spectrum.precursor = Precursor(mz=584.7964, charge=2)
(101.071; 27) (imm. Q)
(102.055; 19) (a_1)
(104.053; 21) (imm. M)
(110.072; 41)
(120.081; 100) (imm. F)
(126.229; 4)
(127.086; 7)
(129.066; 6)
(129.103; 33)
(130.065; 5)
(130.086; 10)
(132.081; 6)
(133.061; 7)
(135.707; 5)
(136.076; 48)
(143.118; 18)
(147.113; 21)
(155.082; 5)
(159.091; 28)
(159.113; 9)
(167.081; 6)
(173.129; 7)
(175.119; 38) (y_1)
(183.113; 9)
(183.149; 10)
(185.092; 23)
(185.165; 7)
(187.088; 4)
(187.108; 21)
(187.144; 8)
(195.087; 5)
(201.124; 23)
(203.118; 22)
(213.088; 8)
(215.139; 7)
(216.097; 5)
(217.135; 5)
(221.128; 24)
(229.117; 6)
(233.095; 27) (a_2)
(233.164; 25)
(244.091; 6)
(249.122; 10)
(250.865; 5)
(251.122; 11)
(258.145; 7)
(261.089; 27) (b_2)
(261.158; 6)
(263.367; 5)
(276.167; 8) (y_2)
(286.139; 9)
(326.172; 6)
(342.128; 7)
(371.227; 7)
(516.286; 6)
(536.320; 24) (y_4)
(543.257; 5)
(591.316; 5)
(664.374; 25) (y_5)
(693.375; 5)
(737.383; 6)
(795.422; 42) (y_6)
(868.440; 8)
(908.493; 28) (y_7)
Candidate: EMIMQFITR [0.99]
Modified residues: none
Elemental formula: C51H85N13O14S2
Calculated mass: 1167.5780 Da
Share of listed intensity explained: 40%
Bond coverage: 6 of 8
Organism: Homo sapiens
Measured neutral mass: 1167.578 Da
Order taken from the database: E1-M2, F6-I7

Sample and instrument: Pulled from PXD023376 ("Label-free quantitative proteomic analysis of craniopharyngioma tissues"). Organism(s): Homo sapiens. The sample: material: tumor tissue; clinical group: adamantinomatous craniopharyngioma. Proteolytic enzyme: trypsin. Setup: Q Exactive Plus, HCD.